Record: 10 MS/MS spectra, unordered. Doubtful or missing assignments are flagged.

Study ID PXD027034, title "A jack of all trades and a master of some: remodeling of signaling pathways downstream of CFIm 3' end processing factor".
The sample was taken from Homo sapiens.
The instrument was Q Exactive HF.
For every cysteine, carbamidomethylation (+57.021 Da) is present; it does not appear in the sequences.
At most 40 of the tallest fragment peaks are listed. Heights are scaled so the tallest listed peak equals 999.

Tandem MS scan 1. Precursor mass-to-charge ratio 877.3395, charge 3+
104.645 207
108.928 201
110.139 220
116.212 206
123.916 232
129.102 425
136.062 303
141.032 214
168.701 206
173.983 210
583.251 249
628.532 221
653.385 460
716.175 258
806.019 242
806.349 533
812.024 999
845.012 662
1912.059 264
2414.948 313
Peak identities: no assignments
Proposed sequence: unknown

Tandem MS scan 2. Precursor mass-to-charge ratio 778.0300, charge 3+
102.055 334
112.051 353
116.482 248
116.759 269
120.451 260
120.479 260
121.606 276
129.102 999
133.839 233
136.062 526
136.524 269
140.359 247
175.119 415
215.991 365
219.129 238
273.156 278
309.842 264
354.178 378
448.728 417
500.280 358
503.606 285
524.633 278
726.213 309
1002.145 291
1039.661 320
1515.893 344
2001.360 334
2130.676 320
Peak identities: no assignments
Proposed sequence: no reliable match

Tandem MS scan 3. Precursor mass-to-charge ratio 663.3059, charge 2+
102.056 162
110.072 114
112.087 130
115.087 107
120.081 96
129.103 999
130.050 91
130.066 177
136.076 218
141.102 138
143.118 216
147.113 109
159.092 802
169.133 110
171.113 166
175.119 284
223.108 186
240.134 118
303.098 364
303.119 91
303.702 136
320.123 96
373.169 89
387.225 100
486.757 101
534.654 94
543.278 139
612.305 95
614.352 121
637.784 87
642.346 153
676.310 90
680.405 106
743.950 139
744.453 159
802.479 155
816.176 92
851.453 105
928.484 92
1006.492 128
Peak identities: no assignments
Proposed sequence: no reliable match

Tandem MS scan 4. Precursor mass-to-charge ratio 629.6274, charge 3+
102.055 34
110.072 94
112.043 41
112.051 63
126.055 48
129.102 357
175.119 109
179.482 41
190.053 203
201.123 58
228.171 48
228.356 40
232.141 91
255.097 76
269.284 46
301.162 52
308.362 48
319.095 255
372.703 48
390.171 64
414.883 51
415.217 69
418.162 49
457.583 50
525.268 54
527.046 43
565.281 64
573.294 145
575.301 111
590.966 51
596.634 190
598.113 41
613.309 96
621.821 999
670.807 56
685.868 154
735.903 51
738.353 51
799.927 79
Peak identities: no assignments
Proposed sequence: none found

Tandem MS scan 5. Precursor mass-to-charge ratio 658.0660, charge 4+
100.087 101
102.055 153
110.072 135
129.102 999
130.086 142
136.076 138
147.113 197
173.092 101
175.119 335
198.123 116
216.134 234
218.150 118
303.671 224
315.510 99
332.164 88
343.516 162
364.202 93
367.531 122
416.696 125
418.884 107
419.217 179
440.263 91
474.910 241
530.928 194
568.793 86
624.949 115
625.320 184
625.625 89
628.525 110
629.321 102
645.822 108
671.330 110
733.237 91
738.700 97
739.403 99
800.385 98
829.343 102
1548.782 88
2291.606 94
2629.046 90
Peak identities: no assignments
Proposed sequence: none found

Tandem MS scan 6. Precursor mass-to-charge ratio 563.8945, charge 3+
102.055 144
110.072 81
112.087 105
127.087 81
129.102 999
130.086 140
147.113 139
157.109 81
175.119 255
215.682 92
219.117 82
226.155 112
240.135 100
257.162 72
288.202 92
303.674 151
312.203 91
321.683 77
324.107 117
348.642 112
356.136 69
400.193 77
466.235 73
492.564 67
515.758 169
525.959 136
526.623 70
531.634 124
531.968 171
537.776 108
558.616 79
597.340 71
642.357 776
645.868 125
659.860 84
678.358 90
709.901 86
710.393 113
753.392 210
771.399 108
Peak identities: no assignments
Proposed sequence: none found

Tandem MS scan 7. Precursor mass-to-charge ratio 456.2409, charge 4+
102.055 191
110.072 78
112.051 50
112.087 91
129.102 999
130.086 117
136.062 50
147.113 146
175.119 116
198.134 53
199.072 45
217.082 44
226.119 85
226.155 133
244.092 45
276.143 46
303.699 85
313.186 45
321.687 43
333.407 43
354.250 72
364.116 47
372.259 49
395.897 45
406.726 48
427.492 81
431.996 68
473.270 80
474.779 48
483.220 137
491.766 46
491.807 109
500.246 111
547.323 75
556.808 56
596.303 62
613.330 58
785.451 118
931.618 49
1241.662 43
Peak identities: no assignments
Proposed sequence: unassigned

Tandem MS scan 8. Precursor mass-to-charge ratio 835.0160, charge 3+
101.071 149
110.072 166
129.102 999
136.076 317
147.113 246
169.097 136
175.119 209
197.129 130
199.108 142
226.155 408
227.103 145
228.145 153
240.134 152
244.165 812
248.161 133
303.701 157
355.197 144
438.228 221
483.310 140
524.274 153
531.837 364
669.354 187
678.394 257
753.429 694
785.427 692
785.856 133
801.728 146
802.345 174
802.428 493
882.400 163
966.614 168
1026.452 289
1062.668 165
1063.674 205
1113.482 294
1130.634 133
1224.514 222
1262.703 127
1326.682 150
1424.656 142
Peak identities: no assignments
Proposed sequence: none found

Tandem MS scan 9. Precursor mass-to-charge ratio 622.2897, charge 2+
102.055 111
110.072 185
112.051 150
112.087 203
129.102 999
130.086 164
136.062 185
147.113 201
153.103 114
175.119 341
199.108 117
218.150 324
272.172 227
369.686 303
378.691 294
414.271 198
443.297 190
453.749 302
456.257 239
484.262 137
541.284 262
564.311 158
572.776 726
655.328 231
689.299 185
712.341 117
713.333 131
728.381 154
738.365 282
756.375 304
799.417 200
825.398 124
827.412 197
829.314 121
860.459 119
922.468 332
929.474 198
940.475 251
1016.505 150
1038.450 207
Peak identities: no assignments
Proposed sequence: unassigned

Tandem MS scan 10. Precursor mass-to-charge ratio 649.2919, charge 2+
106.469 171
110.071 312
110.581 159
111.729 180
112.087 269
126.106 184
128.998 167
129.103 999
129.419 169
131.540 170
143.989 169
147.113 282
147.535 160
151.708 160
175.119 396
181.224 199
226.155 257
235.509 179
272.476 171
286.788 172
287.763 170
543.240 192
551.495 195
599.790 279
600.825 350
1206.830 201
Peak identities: no assignments
Proposed sequence: no peptide assigned